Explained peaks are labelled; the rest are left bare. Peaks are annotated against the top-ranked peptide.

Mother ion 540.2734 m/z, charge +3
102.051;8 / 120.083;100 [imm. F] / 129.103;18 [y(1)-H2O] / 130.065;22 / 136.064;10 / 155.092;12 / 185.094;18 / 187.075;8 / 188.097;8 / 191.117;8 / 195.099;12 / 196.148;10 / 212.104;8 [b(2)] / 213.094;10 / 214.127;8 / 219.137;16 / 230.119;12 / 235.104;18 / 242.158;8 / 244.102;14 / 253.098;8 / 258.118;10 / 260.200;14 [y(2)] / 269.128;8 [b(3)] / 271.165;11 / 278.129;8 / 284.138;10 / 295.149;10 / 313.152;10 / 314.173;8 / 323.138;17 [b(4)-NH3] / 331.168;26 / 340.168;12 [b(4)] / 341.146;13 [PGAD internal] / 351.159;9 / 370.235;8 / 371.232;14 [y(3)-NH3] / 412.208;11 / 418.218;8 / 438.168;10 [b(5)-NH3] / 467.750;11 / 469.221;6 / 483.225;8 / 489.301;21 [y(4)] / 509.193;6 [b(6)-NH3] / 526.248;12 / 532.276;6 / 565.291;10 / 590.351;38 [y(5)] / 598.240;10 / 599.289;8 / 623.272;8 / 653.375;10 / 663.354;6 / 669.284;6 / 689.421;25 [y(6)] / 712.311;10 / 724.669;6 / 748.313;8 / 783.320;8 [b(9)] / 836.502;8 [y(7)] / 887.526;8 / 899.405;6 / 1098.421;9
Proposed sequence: NPGADAGEAFVTTQLK
Chance of being right: 99%
Monoisotopic mass: 1617.7999 Da | Precursor error: -0.9 ppm | Backbone bonds with an ion: 8 of 15 | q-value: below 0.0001 | From protein: Pyruvate dehydrogenase E1 component (aceE, Q8NNF6) | Protein positions: 808-823 | Precursor neutral mass: 1617.798 Da

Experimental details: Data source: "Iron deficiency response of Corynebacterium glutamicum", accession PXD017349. The sample analysed here came from Corynebacterium glutamicum ATCC 13032. Sample conditions: strain: ATCC 13032; genotype: wild type; material: cells; medium: glucose minimal medium; time: late exponential phase; treatment: regular iron; dose: 36 µM iron. Peptides were produced with trypsin as the protease. Instrument: TripleTOF 6600.